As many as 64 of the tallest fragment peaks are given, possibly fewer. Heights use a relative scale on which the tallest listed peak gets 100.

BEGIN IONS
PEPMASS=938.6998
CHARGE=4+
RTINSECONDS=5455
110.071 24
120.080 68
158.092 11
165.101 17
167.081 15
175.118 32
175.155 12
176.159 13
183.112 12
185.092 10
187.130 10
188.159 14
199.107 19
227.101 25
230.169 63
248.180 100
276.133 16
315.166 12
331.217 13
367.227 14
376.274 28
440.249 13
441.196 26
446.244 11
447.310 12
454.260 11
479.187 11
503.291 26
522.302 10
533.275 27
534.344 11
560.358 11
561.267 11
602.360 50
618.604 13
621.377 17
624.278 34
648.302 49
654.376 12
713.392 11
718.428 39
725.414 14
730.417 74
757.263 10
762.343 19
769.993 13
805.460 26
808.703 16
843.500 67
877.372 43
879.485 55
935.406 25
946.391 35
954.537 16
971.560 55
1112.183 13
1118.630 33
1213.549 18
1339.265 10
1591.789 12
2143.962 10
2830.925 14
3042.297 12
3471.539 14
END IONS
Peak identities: no ion series assigned
Best candidate: none found
Neutral mass: 3750.770 Da

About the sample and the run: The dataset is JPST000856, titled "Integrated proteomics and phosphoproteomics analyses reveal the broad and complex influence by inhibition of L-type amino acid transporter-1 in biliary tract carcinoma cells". Taxonomy: Homo sapiens. Conditions of this sample: strain: KKU-213; material: biliary tract cancer cells; extract: IMAC phosphopeptide enrichment. Proteins were subjected to digestion with trypsin. Data were collected on Q Exactive.